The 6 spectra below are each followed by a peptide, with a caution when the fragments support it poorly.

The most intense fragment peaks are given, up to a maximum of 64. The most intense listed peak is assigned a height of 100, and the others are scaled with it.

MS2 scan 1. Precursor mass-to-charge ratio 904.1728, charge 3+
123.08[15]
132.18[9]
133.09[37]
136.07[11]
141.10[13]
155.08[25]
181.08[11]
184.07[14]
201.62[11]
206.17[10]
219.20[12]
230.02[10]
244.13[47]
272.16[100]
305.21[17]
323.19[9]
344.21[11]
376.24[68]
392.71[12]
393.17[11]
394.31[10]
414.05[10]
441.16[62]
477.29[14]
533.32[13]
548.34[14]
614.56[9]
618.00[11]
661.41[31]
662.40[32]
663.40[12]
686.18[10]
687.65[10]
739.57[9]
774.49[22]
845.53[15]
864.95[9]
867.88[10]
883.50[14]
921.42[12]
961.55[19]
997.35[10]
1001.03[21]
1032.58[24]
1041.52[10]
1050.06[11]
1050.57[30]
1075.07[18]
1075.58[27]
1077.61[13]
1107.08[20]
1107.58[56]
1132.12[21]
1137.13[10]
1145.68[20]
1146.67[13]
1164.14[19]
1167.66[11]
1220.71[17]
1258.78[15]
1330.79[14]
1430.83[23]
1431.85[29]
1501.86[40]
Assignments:
| m/z | ion |
|---|---|
| 201.62 | y3(2+) |
| 323.19 | y5-NH3(2+) |
| 662.40 | y5 |
| 961.55 | y8 |
| 1032.58 | y9 |
| 1145.68 | y10 |
| 1430.83 | y13 |
| 1501.86 | y14 |
Assignment: [iTRAQ8plex]-SLEPFGDRATALLALADFIINR via the M+3 peak
Conf.: 0.50

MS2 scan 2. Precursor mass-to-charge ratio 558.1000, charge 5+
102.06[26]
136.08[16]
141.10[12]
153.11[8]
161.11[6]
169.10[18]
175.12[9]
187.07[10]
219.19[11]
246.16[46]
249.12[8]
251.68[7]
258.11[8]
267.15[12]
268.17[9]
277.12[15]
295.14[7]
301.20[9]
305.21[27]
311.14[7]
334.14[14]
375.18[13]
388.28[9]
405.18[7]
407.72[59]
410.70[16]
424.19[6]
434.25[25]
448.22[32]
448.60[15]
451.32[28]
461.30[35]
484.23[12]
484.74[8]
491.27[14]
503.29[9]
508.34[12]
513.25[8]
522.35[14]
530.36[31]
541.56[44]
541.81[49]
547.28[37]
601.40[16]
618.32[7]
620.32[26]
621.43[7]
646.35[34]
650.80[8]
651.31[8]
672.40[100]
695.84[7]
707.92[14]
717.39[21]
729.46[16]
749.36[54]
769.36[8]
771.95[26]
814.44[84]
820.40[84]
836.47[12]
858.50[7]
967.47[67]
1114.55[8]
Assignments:
| m/z | ion |
|---|---|
| 102.06 | immonium E |
| 141.10 | int AP-CO |
| 169.10 | int AP |
| 175.12 | y1 |
| 187.07 | int GE |
| 246.16 | y2 |
| 249.12 | int FE-CO |
| 258.11 | int EGA |
| 267.15 | int FF-CO |
| 268.17 | int PAV |
| 277.12 | int FE |
| 295.14 | int FF |
| 334.14 | int FEG |
| 405.18 | int FEGA |
| 407.72 | y8(2+) |
| 434.25 | b1 |
| 448.22 | y4 |
| 448.60 | y10(3+) |
| 491.27 | b2 |
| 530.36 | int PK[iTRAQ8plex] |
| 547.28 | y5 |
| 601.40 | int APK[iTRAQ8plex] |
| 620.32 | b3 |
| 646.35 | y6 |
| 672.40 | y10(2+) |
| 707.92 | y11(2+) |
| 717.39 | y7 |
| 749.36 | b4 |
| 771.95 | y13(2+) |
| 814.44 | y8 |
| 820.40 | b5 |
| 836.47 | y14(2+) |
| 967.47 | b6 |
| 1114.55 | b7 |
Assignment: [iTRAQ8plex]-EGEEAFFEGAAPK[iTRAQ8plex]PAVVSDAR via the M+1 peak
Conf.: 0.99
PTMs: an iTRAQ 8-plex tag on the N-terminus and an iTRAQ 8-plex tag on K13; Cleavages seen: 17 of 20; Source protein: 60S ribosomal protein L6 (PTTT1_LOCUS46281, A0A8J9TCI9); Taxon: Phaeodactylum tricornutum

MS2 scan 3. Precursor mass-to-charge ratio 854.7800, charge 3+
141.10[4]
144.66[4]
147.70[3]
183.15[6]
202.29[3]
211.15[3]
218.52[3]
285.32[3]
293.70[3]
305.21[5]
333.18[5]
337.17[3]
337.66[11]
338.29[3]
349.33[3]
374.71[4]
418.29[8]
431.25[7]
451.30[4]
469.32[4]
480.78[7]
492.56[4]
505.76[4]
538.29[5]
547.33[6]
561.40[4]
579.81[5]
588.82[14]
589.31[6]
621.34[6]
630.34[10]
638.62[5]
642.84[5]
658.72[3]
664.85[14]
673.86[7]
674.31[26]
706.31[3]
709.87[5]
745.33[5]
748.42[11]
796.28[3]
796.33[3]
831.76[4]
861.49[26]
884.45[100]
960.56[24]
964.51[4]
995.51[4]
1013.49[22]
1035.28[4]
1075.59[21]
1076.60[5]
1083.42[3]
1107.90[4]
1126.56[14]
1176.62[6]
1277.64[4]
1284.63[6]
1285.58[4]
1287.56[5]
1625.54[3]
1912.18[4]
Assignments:
| m/z | ion |
|---|---|
| 305.21 | tag ion |
| 333.18 | y3 |
| 337.66 | y6(2+) |
| 418.29 | b1 |
| 547.33 | b2 |
| 642.84 | y12(2+) |
| 674.31 | y6 |
| 748.42 | b5 |
| 861.49 | b6 |
| 884.45 | y8 |
| 960.56 | b7 |
| 1013.49 | y9 |
| 1075.59 | b8 |
| 1126.56 | y10 |
| 1176.62 | b9 |
| 1284.63 | y12 |
Assignment: [iTRAQ8plex]-LESGGLVDTTSALEPLPEDASR via the M+1 peak
Conf.: 0.99
PTMs: an iTRAQ 8-plex tag on the N-terminus; Cleavages seen: 13 of 21; Source protein: Uncharacterized protein (PHATRDRAFT_44659, B7FUU4); Taxon: Phaeodactylum tricornutum

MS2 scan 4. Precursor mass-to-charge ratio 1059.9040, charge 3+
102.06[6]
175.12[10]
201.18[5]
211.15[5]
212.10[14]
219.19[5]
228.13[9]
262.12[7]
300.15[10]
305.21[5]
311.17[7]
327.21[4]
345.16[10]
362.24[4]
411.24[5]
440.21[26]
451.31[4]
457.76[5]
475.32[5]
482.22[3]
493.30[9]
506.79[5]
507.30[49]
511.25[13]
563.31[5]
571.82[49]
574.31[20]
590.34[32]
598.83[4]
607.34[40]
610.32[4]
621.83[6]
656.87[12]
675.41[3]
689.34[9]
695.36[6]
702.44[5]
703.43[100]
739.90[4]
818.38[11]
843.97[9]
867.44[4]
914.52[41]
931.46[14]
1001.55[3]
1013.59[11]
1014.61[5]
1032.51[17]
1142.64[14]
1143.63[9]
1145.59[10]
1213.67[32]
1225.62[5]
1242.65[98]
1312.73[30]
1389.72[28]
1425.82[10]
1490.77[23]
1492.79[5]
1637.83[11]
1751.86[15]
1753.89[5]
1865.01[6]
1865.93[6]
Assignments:
| m/z | ion |
|---|---|
| 102.06 | immonium E |
| 175.12 | y1 |
| 211.15 | int IP |
| 212.10 | int PN |
| 228.13 | int IN |
| 262.12 | int NF |
| 300.15 | int VEA |
| 311.17 | int PNV |
| 362.24 | b1 |
| 411.24 | y3 |
| 440.21 | int DIPN |
| 475.32 | b2 |
| 511.25 | int PNVEA |
| 574.31 | y4 |
| 590.34 | b3 |
| 610.32 | int PNVEAV |
| 621.83 | y10(2+) |
| 689.34 | y5 |
| 695.36 | y11(2+) |
| 703.43 | b4 |
| 818.38 | y6 |
| 867.44 | y14-H2O(2+) |
| 914.52 | b6 |
| 931.46 | y7 |
| 1013.59 | b7 |
| 1032.51 | y8 |
| 1142.64 | b8 |
| 1145.59 | y9 |
| 1213.67 | b9 |
| 1225.62 | y10-NH3 |
| 1242.65 | y10 |
| 1312.73 | b10 |
| 1389.72 | y11 |
| 1425.82 | b11 |
| 1490.77 | y12 |
| 1492.79 | b24-H2O(2+) |
| 1637.83 | y13 |
| 1751.86 | y14 |
Assignment: [iTRAQ8plex]-GLDIPNVEAVINFTFPLTIEDYVHR via the M+1 peak
Conf.: 0.99
PTMs: an iTRAQ 8-plex tag on the N-terminus; Cleavages seen: 22 of 24; Source protein: RNA helicase (PTTT1_LOCUS46609, A0A8J9SVH6); Taxon: Phaeodactylum tricornutum

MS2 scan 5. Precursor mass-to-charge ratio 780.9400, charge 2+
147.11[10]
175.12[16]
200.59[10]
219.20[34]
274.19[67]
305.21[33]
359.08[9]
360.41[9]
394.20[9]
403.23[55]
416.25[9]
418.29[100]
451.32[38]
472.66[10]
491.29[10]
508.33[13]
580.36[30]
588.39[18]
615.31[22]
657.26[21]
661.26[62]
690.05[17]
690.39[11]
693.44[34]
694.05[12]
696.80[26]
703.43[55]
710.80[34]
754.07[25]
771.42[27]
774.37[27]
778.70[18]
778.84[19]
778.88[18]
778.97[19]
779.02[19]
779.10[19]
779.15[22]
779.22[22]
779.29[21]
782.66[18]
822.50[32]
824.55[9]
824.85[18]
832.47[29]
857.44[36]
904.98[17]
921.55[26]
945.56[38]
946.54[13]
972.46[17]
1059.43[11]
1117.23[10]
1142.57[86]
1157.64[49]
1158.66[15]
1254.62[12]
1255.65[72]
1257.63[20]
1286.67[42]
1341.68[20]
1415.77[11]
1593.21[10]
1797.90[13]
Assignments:
| m/z | ion |
|---|---|
| 175.12 | y1 |
| 274.19 | y2 |
| 305.21 | tag ion |
| 403.23 | y3 |
| 418.29 | b1 |
| 588.39 | b3 |
| 615.31 | y5 |
| 703.43 | b4 |
| 771.42 | prec-H2O(2+) |
| 832.47 | b5 |
| 857.44 | y7 |
| 945.56 | b6 |
| 972.46 | y8 |
| 1142.57 | y10 |
| 1157.64 | b8 |
| 1286.67 | b9 |
Assignment: [iTRAQ8plex]-LGLDELPDEVR via the M+1 peak
Conf.: 0.99
PTMs: an iTRAQ 8-plex tag on the N-terminus; Cleavages seen: 8 of 10; Source protein: Uncharacterized protein (PTTT1_LOCUS37018, A0A8J9TSZ6); Taxon: Phaeodactylum tricornutum

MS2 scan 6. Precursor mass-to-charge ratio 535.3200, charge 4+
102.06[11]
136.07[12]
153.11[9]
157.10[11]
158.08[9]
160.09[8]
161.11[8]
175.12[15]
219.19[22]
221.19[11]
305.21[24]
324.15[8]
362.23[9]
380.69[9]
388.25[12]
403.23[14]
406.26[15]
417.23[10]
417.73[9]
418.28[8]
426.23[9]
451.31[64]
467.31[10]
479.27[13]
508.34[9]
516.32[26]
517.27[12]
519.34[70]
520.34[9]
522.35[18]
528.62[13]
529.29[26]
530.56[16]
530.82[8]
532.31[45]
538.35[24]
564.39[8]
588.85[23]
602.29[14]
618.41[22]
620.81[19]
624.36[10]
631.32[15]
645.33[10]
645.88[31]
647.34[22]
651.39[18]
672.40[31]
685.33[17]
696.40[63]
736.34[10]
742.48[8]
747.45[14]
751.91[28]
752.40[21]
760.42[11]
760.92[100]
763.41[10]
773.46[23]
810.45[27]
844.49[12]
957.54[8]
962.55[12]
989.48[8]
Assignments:
| m/z | ion |
|---|---|
| 102.06 | immonium E |
| 175.12 | y1 |
| 305.21 | tag ion |
| 403.23 | y3 |
| 406.26 | b1 |
| 517.27 | y4 |
| 519.34 | b2 |
| 530.82 | prec-H2O(4+) |
| 532.31 | y6(2+) |
| 588.85 | y7(2+) |
| 618.41 | b3 |
| 631.32 | y5 |
| 645.88 | y8(2+) |
| 696.40 | y9(2+) |
| 747.45 | b4 |
| 751.91 | y10-H2O(2+) |
| 752.40 | y10-NH3(2+) |
| 760.92 | y10(2+) |
| 810.45 | y11(2+) |
| 962.55 | b6 |
Assignment: [iTRAQ8plex]-TLVETNIK[iTRAQ8plex]NNQ[Deamidated]VR
Conf.: 0.90
Other contenders: [iTRAQ8plex]-TLVETNIK[iTRAQ8plex]NN[Deamidated]QVR 0.05
The site of the modification is ambiguous.
PTMs: an iTRAQ 8-plex tag on the N-terminus, an iTRAQ 8-plex tag on K8 and deamidation on Q11; Error: +9.0 ppm; Cleavages seen: 11 of 12; Source protein: Small ribosomal subunit protein uS4c (rps4, A0T0H2); Taxon: Phaeodactylum tricornutum

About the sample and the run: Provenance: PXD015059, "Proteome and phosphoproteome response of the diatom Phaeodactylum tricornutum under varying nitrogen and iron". The material is from Phaeodactylum tricornutum. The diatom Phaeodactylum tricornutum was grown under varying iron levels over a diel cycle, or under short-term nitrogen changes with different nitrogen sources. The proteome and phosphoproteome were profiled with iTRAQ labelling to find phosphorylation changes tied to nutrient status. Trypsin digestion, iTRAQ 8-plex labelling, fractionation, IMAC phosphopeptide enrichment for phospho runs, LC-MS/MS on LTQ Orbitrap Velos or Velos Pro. The proteins had been digested by trypsin. Instrument | LTQ Orbitrap Velos.